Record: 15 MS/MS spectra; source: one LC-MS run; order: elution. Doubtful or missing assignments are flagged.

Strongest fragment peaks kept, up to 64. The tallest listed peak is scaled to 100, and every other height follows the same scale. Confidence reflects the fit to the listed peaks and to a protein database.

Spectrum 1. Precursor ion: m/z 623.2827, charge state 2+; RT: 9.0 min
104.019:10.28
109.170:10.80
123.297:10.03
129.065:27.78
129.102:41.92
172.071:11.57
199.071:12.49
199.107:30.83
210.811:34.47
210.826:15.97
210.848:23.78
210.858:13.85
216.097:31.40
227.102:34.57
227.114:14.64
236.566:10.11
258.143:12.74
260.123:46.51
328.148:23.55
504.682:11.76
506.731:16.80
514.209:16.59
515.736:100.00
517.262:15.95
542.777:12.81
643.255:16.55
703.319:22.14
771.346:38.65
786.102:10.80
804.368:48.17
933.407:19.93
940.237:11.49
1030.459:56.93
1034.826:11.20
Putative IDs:
#1 TNPETGEEKPSG (confidence 0.99)
Error: -1.0 ppm
Cleavages seen: 6 of 11
Stretches of unproven order: T1-N2, G6-E7, E8-K9, P10-G12
Peaks accounted for: 260.12 (y(3)) | 517.26 (y(5)) | 703.32 (y(7)) | 804.37 (y(8)) | 933.41 (y(9)) | 1030.46 (y(10)) | 515.74 (y(10)(2+)) | 216.10 (b(2)) | 506.73 (y(10)-H2O(2+)) | 199.07 (b(2)-NH3) | 199.11 (internal PE-CO) | 227.10 (internal PE) | 258.14 (internal EK) | 328.15 (internal PET) | 514.21 (internal PETGE) | 643.26 (internal PETGEE)

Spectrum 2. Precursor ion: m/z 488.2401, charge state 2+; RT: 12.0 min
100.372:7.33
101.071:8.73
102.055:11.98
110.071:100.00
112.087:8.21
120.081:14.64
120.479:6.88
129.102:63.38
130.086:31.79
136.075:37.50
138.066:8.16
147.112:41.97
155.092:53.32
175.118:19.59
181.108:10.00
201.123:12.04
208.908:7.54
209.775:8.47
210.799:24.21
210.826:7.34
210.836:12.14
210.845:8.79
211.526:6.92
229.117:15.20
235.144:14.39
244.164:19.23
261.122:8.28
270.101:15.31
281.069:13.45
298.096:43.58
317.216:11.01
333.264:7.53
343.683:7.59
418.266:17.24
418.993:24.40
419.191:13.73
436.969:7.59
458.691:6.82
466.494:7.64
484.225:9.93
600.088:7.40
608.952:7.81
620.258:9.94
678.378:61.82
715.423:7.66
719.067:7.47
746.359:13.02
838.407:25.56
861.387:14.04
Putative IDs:
#1 HC[Carbamidomethyl]PYTGLK (confidence 0.99)
Error: +1.3 ppm
Cleavages seen: 5 of 7
Stretches of unproven order: P3-Y4, G6-L7
Peaks accounted for: 147.11 (y(1)) | 317.22 (y(3)) | 418.27 (y(4)) | 678.38 (y(6)) | 838.41 (y(7)) | 298.10 (b(2)) | 129.10 (y(1)-H2O) | 130.09 (y(1)-NH3) | 201.12 (y(4)-NH3(2+)) | 270.10 (a(2)) | 261.12 (internal PY) | 419.19 (internal PYTG) | 110.07 (imm. H) | 136.08 (imm. Y)

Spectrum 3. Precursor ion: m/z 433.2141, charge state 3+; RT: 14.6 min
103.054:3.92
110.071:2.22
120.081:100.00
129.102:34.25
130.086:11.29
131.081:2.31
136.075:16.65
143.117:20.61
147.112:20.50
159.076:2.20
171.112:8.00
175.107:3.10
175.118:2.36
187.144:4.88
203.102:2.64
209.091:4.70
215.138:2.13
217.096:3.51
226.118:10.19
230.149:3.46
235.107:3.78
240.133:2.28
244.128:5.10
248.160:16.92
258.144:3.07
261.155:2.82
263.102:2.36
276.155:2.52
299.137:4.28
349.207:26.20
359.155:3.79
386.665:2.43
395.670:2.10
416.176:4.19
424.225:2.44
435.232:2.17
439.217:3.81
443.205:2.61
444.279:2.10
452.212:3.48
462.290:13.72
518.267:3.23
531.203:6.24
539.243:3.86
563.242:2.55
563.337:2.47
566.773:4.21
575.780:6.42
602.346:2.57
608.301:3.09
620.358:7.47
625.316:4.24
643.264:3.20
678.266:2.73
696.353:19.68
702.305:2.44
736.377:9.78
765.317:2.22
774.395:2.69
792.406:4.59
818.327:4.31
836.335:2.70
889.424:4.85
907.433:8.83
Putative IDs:
#1 FDKDGDGTITTK (confidence 0.99)
Error: +0.5 ppm
Cleavages seen: 11 of 11
Stretches of unproven order: none
Peaks accounted for: 147.11 (y(1)) | 248.16 (y(2)) | 349.21 (y(3)) | 175.11 (y(3)(2+)) | 462.29 (y(4)) | 563.34 (y(5)) | 620.36 (y(6)) | 792.41 (y(8)) | 907.43 (y(9)) | 518.27 (y(10)(2+)) | 575.78 (y(11)(2+)) | 263.10 (b(2)) | 563.24 (b(5)) | 678.27 (b(6)) | 836.34 (b(8)) | 129.10 (y(1)-H2O) | 130.09 (y(1)-NH3) | 230.15 (y(2)-H2O) | 444.28 (y(4)-H2O) | 602.35 (y(6)-H2O) | 774.40 (y(8)-H2O) | 889.42 (y(9)-H2O) | 566.77 (y(11)-H2O(2+)) | 818.33 (b(8)-H2O) | 235.11 (a(2)) | 131.08 (internal GT-CO) | 159.08 (internal GT) | 187.14 (internal TI-CO) | 203.10 (internal TT) | 215.14 (internal TI) | 244.13 (internal DK) | 359.16 (internal DKD) | 416.18 (internal DKDG) | 120.08 (imm. F)

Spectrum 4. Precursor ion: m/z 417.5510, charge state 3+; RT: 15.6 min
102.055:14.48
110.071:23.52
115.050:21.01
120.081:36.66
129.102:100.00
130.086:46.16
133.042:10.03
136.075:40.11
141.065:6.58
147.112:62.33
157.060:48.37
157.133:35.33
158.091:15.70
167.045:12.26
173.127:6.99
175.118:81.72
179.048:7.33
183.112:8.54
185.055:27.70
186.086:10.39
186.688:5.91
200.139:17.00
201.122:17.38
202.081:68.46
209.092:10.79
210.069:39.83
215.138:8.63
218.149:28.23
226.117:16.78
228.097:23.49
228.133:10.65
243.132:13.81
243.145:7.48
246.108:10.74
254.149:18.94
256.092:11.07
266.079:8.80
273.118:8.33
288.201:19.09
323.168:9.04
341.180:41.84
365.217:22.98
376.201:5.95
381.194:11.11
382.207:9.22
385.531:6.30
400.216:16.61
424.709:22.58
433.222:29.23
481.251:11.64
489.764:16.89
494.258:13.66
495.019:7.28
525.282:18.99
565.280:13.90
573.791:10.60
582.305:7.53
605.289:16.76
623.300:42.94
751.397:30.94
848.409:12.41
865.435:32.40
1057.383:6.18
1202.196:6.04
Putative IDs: no reliable match

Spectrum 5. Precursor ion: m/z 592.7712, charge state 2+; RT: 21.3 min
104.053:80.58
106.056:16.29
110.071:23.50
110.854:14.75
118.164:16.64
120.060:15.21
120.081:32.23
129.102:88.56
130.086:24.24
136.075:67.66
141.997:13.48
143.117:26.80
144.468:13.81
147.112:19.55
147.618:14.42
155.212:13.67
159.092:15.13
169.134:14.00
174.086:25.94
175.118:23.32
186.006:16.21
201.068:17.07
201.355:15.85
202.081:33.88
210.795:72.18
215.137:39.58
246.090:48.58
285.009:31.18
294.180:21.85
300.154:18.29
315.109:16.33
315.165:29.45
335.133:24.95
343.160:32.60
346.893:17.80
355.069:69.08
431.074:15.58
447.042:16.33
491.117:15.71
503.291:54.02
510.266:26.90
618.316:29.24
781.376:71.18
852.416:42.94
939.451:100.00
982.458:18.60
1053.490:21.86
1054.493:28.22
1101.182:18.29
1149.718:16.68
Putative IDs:
#1 MNSAYDNTIR (confidence 0.99)
Error: -1.1 ppm
Cleavages seen: 7 of 9
Stretches of unproven order: N7-I9
Peaks accounted for: 175.12 (y(1)) | 503.29 (y(4)) | 618.32 (y(5)) | 781.38 (y(6)) | 852.42 (y(7)) | 939.45 (y(8)) | 1053.49 (y(9)) | 246.09 (b(2)) | 315.11 (b(3)-H2O) | 104.05 (imm. M) | 136.08 (imm. Y) | 1054.49 (y(9) M+1)

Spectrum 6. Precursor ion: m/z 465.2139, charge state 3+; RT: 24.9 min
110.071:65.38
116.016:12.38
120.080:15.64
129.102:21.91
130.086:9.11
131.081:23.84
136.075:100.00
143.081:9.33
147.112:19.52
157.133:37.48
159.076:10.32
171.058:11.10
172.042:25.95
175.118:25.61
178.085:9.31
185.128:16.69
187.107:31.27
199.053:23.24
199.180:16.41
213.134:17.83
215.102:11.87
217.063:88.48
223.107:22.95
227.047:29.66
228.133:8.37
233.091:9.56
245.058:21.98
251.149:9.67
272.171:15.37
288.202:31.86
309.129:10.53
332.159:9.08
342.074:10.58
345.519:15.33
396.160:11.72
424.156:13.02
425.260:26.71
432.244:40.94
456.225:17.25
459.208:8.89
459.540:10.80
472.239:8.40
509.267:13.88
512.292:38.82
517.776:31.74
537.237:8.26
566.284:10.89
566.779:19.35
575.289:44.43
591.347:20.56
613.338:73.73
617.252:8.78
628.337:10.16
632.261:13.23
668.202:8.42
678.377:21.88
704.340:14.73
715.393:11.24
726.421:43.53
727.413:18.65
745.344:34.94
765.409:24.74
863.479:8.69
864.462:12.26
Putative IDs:
#1 C[Pyro-carbamidomethyl]TDGNHLTSHLR (confidence 0.75)
Peaks accounted for: 175.12 (y(1)) | 288.20 (y(2)) | 425.26 (y(3)) | 213.13 (y(3)(2+)) | 512.29 (y(4)) | 613.34 (y(5)) | 726.42 (y(6)) | 863.48 (y(7)) | 432.24 (y(7)(2+)) | 517.78 (y(9)(2+)) | 345.52 (y(9)(3+)) | 575.29 (y(10)(2+)) | 245.06 (b(2)) | 668.20 (b(6)) | 509.27 (y(9)-NH3(2+)) | 566.28 (y(10)-H2O(2+)) | 566.78 (y(10)-NH3(2+)) | 227.05 (b(2)-H2O) | 342.07 (b(3)-H2O) | 116.02 (a(1)) | 217.06 (a(2)) | 459.21 (prec-H2O(3+)) | 459.54 (prec-NH3(3+)) | 251.15 (internal HL) | 309.13 (internal GNH) | 424.16 (internal DGNH) | 110.07 (imm. H)

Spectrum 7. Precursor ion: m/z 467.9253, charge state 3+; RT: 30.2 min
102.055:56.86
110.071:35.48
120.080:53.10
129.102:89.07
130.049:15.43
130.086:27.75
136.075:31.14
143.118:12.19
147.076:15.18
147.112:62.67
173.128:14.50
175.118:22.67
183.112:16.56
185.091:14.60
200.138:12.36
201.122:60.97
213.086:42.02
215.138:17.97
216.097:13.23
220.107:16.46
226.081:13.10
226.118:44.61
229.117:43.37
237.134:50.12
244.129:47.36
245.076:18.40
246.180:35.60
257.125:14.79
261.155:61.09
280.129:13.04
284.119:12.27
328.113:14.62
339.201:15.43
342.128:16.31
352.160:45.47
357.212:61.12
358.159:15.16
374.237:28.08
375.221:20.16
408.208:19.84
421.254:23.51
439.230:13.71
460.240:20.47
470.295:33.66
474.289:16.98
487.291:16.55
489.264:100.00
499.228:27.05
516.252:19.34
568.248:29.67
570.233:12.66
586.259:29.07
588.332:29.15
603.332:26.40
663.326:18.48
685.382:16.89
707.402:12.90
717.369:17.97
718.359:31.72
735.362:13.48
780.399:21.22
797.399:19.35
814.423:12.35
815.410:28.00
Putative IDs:
#1 KDIITNEVDLNK (confidence 0.99)
Error: +2.1 ppm
Cleavages seen: 9 of 11
Stretches of unproven order: K1-D2, T5-N6
Peaks accounted for: 147.11 (y(1)) | 261.16 (y(2)) | 374.24 (y(3)) | 489.26 (y(4)) | 588.33 (y(5)) | 717.37 (y(6)) | 244.13 (b(2)) | 357.21 (b(3)) | 470.30 (b(4)) | 685.38 (b(6)) | 814.42 (b(7)) | 129.10 (y(1)-H2O) | 130.09 (y(1)-NH3) | 226.12 (b(2)-H2O) | 339.20 (b(3)-H2O) | 797.40 (b(7)-NH3) | 102.06 (imm. E)

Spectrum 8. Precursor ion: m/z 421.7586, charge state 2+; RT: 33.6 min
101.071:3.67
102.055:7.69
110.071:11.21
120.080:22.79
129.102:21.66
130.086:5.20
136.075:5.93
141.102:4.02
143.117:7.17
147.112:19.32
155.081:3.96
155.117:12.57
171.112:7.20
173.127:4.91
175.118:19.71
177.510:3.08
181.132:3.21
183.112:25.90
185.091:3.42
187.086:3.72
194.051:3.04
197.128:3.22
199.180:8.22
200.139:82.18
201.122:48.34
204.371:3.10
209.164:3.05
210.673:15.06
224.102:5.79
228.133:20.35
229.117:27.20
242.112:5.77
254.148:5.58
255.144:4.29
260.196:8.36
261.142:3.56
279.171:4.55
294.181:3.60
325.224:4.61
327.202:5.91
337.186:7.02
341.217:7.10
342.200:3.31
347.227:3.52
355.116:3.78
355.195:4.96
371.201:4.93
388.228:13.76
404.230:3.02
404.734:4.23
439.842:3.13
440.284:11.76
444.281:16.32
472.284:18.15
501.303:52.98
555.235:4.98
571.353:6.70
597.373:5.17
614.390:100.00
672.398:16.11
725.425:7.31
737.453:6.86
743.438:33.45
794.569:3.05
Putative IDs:
#1 NLLGPSLK picked at isotope +1 (confidence 0.80)
#2 N[Deamidated]LLGPSLK (confidence 0.05)
Peaks accounted for, assuming the first: 147.11 (y(1)) | 260.20 (y(2)) | 347.23 (y(3)) | 444.28 (y(4)) | 501.30 (y(5)) | 614.39 (y(6)) | 228.13 (b(2)) | 341.22 (b(3)) | 129.10 (y(1)-H2O) | 130.09 (y(1)-NH3) | 200.14 (a(2)) | 224.10 (internal GPS-H2O) | 242.11 (internal GPS) | 355.20 (internal LGPS)
Likely also present: VATVSLPR (2+), giving 171.11 (b(2)) | 175.12 (y(1)) | 472.28 (y(4)) | 571.35 (y(5)) | 672.40 (y(6)) | 743.44 (y(7))

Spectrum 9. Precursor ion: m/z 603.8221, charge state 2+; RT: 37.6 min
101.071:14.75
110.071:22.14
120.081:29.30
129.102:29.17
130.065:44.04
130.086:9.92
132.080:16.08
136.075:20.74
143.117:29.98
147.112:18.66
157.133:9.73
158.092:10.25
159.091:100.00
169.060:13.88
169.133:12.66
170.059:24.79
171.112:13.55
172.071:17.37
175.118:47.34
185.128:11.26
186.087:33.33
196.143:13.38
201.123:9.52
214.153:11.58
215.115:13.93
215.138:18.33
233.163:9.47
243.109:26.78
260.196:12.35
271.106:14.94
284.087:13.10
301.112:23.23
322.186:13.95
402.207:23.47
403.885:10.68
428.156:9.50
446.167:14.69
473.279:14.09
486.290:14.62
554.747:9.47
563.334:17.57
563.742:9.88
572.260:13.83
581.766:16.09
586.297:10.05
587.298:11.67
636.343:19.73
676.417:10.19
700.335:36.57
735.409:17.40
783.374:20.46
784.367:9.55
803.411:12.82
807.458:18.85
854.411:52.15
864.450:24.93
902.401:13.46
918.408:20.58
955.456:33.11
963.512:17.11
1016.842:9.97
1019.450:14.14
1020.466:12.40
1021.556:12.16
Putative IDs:
#1 NGAVEVYGLAGR picked at isotope +1 (confidence 0.99)
Cleavages seen: 7 of 11
Stretches of unproven order: N1-G2, G8-G11
Peaks accounted for: 175.12 (y(1)) | 473.28 (y(5)) | 636.34 (y(6)) | 735.41 (y(7)) | 864.45 (y(8)) | 963.51 (y(9)) | 172.07 (b(2)) | 243.11 (b(3)) | 158.09 (y(1)-NH3) | 215.12 (a(3)) | 136.08 (imm. Y)

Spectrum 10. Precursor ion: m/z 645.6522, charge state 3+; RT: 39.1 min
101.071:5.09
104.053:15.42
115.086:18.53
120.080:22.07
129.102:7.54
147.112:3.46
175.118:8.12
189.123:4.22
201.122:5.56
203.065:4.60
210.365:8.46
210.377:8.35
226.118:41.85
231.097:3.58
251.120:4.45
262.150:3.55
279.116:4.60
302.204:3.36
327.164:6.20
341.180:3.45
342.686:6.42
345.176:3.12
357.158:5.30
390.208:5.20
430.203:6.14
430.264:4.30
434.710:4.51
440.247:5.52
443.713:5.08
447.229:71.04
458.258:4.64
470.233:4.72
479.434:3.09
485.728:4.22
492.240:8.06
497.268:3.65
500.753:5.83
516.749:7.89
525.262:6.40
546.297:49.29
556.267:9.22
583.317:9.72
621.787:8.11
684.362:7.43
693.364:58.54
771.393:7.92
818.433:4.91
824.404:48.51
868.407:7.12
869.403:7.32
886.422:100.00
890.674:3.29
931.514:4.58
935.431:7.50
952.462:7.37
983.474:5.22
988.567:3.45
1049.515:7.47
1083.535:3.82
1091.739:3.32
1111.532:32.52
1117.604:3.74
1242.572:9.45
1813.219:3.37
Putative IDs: unknown

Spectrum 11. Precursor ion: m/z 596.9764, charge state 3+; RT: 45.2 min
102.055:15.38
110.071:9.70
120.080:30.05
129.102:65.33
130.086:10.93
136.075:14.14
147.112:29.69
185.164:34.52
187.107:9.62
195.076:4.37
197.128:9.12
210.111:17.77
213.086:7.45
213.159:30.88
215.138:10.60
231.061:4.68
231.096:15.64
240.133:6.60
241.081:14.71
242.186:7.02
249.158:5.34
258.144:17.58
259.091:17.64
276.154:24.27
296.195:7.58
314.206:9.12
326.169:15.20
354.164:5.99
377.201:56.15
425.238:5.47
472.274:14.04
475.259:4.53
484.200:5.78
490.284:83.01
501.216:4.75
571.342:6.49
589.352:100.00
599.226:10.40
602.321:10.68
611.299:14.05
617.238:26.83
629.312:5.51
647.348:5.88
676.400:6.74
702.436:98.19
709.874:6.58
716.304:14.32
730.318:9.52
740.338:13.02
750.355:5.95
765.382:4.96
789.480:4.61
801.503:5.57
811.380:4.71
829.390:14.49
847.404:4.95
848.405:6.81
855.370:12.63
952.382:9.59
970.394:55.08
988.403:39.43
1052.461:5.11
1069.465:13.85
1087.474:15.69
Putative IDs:
#1 EEIKEEDDVLVLTEK (confidence 0.99)
Error: +1.9 ppm
Cleavages seen: 9 of 14
Stretches of unproven order: I3-E5, E6-D8
Peaks accounted for: 147.11 (y(1)) | 276.15 (y(2)) | 377.20 (y(3)) | 490.28 (y(4)) | 589.35 (y(5)) | 702.44 (y(6)) | 801.50 (y(7)) | 259.09 (b(2)) | 629.31 (b(5)) | 988.40 (b(8)) | 1087.47 (b(9)) | 129.10 (y(1)-H2O) | 130.09 (y(1)-NH3) | 258.14 (y(2)-H2O) | 472.27 (y(4)-H2O) | 571.34 (y(5)-H2O) | 241.08 (b(2)-H2O) | 354.16 (b(3)-H2O) | 611.30 (b(5)-H2O) | 740.34 (b(6)-H2O) | 855.37 (b(7)-H2O) | 970.39 (b(8)-H2O) | 1069.47 (b(9)-H2O) | 102.06 (a(1)) | 231.10 (a(2)) | 185.16 (internal VL-CO) | 197.13 (internal LT-H2O) | 213.16 (internal VL) | 215.14 (internal LT) | 231.06 (internal DD) | 242.19 (internal IK) | 296.20 (internal VLT-H2O) | 314.21 (internal VLT)

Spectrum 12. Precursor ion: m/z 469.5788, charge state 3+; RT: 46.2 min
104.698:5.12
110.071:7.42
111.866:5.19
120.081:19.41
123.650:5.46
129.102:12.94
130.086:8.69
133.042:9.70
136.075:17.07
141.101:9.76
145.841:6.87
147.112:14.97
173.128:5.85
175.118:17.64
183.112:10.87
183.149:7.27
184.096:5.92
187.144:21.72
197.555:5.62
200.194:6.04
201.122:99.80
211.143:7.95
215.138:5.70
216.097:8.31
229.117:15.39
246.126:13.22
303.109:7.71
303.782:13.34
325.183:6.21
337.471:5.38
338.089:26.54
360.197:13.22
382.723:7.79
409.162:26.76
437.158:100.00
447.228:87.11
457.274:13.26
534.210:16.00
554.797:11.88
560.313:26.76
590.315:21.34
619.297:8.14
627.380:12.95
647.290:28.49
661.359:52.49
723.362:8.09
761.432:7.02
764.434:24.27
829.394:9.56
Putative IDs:
#1 C[Pyro-carbamidomethyl]HGVPLVTISQGR (confidence 0.70)
Peaks accounted for: 175.12 (y(1)) | 360.20 (y(3)) | 447.23 (y(4)) | 560.31 (y(5)) | 661.36 (y(6)) | 338.09 (b(3)) | 437.16 (b(4)) | 534.21 (b(5)) | 647.29 (b(6)) | 829.39 (b(8)-H2O) | 409.16 (a(4)) | 619.30 (a(6)) | 173.13 (internal VT-CO) | 183.11 (internal VT-H2O) | 183.15 (internal PL-CO) | 187.14 (internal TI-CO) | 201.12 (internal VT) | 211.14 (internal PL) | 215.14 (internal TI) | 216.10 (internal SQ) | 110.07 (imm. H)

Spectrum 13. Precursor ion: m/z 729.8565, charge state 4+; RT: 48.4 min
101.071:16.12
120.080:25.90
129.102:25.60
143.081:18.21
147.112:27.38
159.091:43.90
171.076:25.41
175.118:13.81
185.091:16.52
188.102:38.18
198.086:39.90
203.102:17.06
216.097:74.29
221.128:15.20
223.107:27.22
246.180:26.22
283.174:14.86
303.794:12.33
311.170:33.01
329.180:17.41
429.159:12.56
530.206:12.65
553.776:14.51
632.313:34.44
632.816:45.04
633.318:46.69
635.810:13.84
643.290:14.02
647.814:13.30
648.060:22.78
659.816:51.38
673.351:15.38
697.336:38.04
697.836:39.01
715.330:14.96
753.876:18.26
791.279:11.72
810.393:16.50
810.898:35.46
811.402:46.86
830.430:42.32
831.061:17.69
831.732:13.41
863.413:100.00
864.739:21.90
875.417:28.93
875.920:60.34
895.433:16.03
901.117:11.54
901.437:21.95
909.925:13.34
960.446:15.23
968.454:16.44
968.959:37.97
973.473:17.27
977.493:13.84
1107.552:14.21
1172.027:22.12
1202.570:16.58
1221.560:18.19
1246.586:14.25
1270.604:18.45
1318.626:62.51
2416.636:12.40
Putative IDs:
#1 NTLPSDETIKQ[Deamidated]ELQPDEFPDRSEVK (confidence 0.50)
#2 NTLPSDETIKQELQ[Deamidated]PDEFPDRSEVK (confidence 0.45)
Peaks accounted for, assuming the first: 147.11 (y(1)) | 246.18 (y(2)) | 830.43 (y(7)) | 977.49 (y(8)) | 553.78 (y(9)(2+)) | 1221.56 (y(10)) | 1318.63 (y(11)) | 659.82 (y(11)(2+)) | 973.47 (y(16)(2+)) | 1202.57 (y(20)(2+)) | 831.06 (y(21)(3+)) | 863.41 (y(22)(3+)) | 647.81 (y(22)(4+)) | 901.12 (y(23)(3+)) | 216.10 (b(2)) | 329.18 (b(3)) | 129.10 (y(1)-H2O) | 715.33 (y(12)-NH3(2+)) | 198.09 (b(2)-H2O) | 311.17 (b(3)-H2O) | 188.10 (a(2)) | 429.16 (internal PSDE) | 530.21 (internal PSDET) | 643.29 (internal PSDETI) | 101.07 (imm. Q) | 120.08 (imm. F) | 648.06 (y(22)(4+) M+1)

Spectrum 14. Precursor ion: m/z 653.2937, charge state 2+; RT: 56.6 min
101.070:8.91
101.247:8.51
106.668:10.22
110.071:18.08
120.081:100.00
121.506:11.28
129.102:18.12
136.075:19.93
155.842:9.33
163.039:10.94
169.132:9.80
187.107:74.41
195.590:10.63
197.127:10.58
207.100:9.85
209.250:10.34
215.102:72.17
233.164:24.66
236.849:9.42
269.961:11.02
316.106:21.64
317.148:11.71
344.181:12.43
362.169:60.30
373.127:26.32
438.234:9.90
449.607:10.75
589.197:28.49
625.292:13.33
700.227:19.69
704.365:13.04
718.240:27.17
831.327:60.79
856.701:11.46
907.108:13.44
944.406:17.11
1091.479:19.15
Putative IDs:
#1 DVFILETDGHC[Carbamidomethyl] (confidence 0.99)
Error: +1.6 ppm
Cleavages seen: 7 of 10
Stretches of unproven order: D1-V2, T7-D8, H10-C11
Peaks accounted for: 316.11 (y(2)) | 373.13 (y(3)) | 589.20 (y(5)) | 718.24 (y(6)) | 831.33 (y(7)) | 944.41 (y(8)) | 1091.48 (y(9)) | 215.10 (b(2)) | 362.17 (b(3)) | 700.23 (y(6)-H2O) | 187.11 (a(2)) | 344.18 (internal LET) | 110.07 (imm. H) | 120.08 (imm. F)

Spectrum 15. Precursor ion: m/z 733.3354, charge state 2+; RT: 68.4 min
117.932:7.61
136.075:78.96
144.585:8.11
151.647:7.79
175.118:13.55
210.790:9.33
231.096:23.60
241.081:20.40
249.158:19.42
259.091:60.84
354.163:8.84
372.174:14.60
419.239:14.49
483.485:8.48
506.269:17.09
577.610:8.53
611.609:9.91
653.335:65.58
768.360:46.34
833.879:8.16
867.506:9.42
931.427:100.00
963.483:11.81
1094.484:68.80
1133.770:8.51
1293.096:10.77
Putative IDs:
#1 EELYYDFSPFR (confidence 0.99)
Error: +0.1 ppm
Cleavages seen: 8 of 10
Stretches of unproven order: P9-F10
Peaks accounted for: 175.12 (y(1)) | 419.24 (y(3)) | 506.27 (y(4)) | 653.34 (y(5)) | 768.36 (y(6)) | 931.43 (y(7)) | 1094.48 (y(8)) | 259.09 (b(2)) | 372.17 (b(3)) | 241.08 (b(2)-H2O) | 354.16 (b(3)-H2O) | 231.10 (a(2)) | 136.08 (imm. Y)

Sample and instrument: Species sampled: Actinia fragacea. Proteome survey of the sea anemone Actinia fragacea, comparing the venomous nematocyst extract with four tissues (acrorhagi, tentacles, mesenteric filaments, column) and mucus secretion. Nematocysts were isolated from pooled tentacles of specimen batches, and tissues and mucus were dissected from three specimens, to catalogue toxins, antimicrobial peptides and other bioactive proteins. The sample: extract: SDT buffer protein extract, trypsin digest. The proteins were cleaved with trypsin. Which instrument? Q Exactive HF.